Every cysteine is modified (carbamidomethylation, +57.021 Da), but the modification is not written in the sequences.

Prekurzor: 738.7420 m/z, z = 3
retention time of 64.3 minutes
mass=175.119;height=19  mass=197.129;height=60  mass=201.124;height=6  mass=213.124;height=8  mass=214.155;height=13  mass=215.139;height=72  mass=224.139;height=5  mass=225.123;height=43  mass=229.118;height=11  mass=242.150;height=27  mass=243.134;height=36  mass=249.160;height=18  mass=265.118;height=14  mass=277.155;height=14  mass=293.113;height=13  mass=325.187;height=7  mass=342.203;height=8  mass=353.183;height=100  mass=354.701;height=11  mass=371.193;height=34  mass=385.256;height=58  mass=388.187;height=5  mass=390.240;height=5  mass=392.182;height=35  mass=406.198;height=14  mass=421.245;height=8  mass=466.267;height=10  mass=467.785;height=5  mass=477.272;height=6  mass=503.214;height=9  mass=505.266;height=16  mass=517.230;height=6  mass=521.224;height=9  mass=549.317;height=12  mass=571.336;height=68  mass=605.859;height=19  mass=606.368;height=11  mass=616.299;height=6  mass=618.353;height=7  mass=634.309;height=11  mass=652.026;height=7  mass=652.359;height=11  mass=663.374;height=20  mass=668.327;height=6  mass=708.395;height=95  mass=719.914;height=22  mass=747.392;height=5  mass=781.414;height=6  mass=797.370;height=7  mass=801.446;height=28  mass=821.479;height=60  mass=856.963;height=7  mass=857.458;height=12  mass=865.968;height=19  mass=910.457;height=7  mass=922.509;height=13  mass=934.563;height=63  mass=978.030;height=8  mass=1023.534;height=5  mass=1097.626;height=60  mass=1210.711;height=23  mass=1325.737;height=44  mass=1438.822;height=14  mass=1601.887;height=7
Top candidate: ELQLEYLDLYLIHWPIR [near certain]
PTMs: none; Molecular formula: C107H160N24O27; Theoretical neutral mass: 2213.1885 Da; Error: +7.1 ppm; Bonds covered: 14 of 16; Observed mass: 2213.204 Da; Residues whose order the peaks leave open: E1-L2, P15-I16
Assignments: y(1) (175.12), y(3) (385.26), y(4) (571.34), y(5) (708.40), y(5)++ (354.70), y(6) (821.48), y(7) (934.56), y(7)++ (467.79), y(8) (1097.63), y(8)++ (549.32), y(9) (1210.71), y(9)++ (605.86), y(10) (1325.74), y(10)++ (663.37), y(11) (1438.82), y(11)++ (719.91), y(12) (1601.89), y(12)++ (801.45), y(13)++ (865.97), y(14)++ (922.51), b(2) (243.13), b(3) (371.19), y(13)-H2O++ (856.96), y(13)-NH3++ (857.46), y(15)-NH3++ (978.03), b(2)-H2O (225.12), b(3)-H2O (353.18), b(4)-H2O (466.27), a(2) (215.14), int LD-CO (201.12), int LQ-CO (214.16), int LD (229.12), int LQ (242.15), int YL-CO (249.16), int EY-CO (265.12), int YL (277.16), int EY (293.11), int LDL (342.20), int LEY-H2O (388.19), int LYL (390.24), int YLD (392.18), int LEY (406.20), int YLDL (505.27), int EYLD (521.22)

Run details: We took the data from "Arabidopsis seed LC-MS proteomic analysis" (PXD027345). Organism of origin: Arabidopsis thaliana. Recorded for this sample: strain: Columbia-0; material: germinating seeds; genotype: wild type; extract: total protein, chloroform/methanol precipitation, tryptic digest. Protein cleavage by trypsin. Fragmentation: HCD; instrument: Q Exactive HF.